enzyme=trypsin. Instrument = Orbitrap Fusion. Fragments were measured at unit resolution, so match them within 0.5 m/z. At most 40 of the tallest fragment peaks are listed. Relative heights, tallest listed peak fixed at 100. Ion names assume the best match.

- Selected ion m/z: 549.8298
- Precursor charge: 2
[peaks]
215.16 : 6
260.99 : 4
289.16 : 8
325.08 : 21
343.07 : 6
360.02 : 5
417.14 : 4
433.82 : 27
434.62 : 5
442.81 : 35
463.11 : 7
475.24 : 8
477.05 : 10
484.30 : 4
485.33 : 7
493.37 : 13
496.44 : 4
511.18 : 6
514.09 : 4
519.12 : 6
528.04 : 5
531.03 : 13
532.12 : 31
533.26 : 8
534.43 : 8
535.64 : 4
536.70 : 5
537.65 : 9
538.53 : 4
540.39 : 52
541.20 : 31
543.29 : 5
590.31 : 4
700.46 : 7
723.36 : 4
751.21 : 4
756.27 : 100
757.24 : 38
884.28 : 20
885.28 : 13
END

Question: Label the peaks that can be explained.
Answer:
y4+: 475.24
y7+ +PAL: 756.27
y8+ +Q: 884.28
y8++: 442.81
b2+ +IT: 215.16
b3+ +Q: 343.07
b5+ +PA: 511.18
y8-H2O++: 433.82
b3-H2O+: 325.08
y9++ or b5-H2O+: 493.37
precursor-H2O++: 540.39
y7+ M+1: 757.24
y8+ M+1: 885.28

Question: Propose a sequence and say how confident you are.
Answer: ITQPALQLSK (confident, 99%)

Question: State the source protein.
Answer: Uncharacterized protein (KP509_33G063600, A0A8T2QQI0), residues 127 to 136.

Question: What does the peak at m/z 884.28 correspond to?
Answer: It is y8+ at m/z 884.28: the last 8 residues (QPALQLSK), charge 1+.